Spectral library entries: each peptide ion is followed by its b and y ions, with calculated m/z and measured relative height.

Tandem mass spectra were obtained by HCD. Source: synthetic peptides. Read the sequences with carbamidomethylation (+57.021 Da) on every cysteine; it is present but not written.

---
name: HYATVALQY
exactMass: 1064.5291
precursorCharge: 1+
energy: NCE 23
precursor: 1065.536
data:
  - [301.130, 70, "b2"]
  - [310.140, 20, "y2"]
  - [372.167, 40, "b3"]
  - [473.214, 80, "b4"]
  - [572.283, 290, "b5"]
  - [643.320, 410, "b6"]
  - [694.377, 30, "y6"]
  - [756.404, 649, "b7"]
  - [765.414, 70, "y7"]
  - [884.462, 999, "b8"]
  - [928.477, 40, "y8"]

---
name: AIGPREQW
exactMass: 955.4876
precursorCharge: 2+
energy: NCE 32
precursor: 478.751
data:
  - [185.128, 100, "b2"]
  - [205.097, 90, "y1"]
  - [242.150, 20, "b3"]
  - [358.180, 10, "y5 2+"]
  - [386.690, 20, "y6 2+"]
  - [618.299, 10, "y4"]
  - [624.346, 20, "b6"]
  - [715.352, 100, "y5"]
  - [752.405, 80, "b7"]
  - [772.374, 999, "y6"]
  - [885.458, 20, "y7"]

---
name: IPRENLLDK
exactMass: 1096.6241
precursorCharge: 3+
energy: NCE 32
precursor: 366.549
data:
  - [147.113, 629, "y1"]
  - [262.140, 699, "y2"]
  - [305.669, 90, "b5 2+"]
  - [367.245, 20, "b3"]
  - [375.224, 170, "y3"]
  - [444.251, 50, "y7 2+"]
  - [488.308, 30, "y4"]
  - [492.777, 959, "y8 2+"]
  - [602.351, 20, "y5"]
  - [610.331, 999, "b5"]
  - [723.415, 519, "b6"]
  - [731.393, 30, "y6"]
  - [887.495, 10, "y7"]

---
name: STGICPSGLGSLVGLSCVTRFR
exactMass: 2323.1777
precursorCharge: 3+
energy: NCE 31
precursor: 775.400
data:
  - [175.119, 20, "y1"]
  - [189.087, 30, "b2"]
  - [246.108, 100, "b3"]
  - [359.193, 70, "b4"]
  - [519.223, 20, "b5"]
  - [697.882, 10, "y12 2+"]
  - [726.393, 80, "y13 2+"]
  - [782.935, 20, "y14 2+"]
  - [811.446, 60, "y15 2+"]
  - [854.962, 90, "y16 2+"]
  - [903.488, 999, "y17 2+"]
  - [983.503, 519, "y18 2+"]
  - [1040.046, 20, "y19 2+"]
  - [1068.556, 70, "y20 2+"]

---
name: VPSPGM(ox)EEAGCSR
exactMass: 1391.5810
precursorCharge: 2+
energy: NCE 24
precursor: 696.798
data:
  - [175.119, 10, "y1"]
  - [197.128, 140, "b2"]
  - [262.151, 20, "y2"]
  - [284.160, 210, "b3"]
  - [422.182, 10, "y3"]
  - [478.184, 20, "y8 2+"]
  - [479.203, 40, "y4"]
  - [506.695, 10, "y9 2+"]
  - [550.240, 60, "y5"]
  - [555.221, 859, "y10 2+"]
  - [585.270, 20, "b6"]
  - [598.737, 529, "y11 2+"]
  - [647.264, 999, "y12 2+"]
  - [679.283, 60, "y6"]
  - [714.313, 20, "b7"]
  - [808.325, 50, "y7"]
  - [843.355, 20, "b8"]
  - [914.392, 20, "b9"]
  - [955.361, 20, "y8"]
  - [1012.382, 50, "y9"]
  - [1109.435, 260, "y10"]
  - [1196.467, 200, "y11"]
  - [1293.520, 10, "y12"]

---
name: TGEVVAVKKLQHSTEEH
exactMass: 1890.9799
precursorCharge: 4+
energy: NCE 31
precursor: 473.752
data:
  - [156.077, 999, "y1"]
  - [159.076, 422, "b2"]
  - [285.119, 122, "y2"]
  - [288.119, 111, "b3"]
  - [370.154, 78, "y6 2+"]
  - [387.187, 33, "b4"]
  - [412.883, 22, "y10 3+"]
  - [414.162, 33, "y3"]
  - [445.905, 44, "y11 3+"]
  - [469.584, 178, "y12 3+"]
  - [486.256, 11, "b5"]
  - [490.725, 33, "y8 2+"]
  - [502.607, 389, "y13 3+"]
  - [515.210, 78, "y4"]
  - [535.630, 333, "y14 3+"]
  - [536.630, 55, "b15 3+"]
  - [554.773, 144, "y9 2+"]
  - [557.293, 33, "b6"]
  - [578.644, 178, "y15 3+"]
  - [579.644, 22, "b16 3+"]
  - [597.651, 655, "y16 3+"]
  - [602.242, 178, "y5"]
  - [618.820, 255, "y10 2+"]
  - [668.354, 189, "y11 2+"]
  - [703.873, 522, "y12 2+"]
  - [739.301, 100, "y6"]
  - [753.407, 311, "y13 2+"]
  - [802.941, 67, "y14 2+"]
  - [804.441, 22, "b15 2+"]
  - [867.359, 11, "y7"]
  - [980.443, 44, "y8"]
  - [1108.538, 33, "y9"]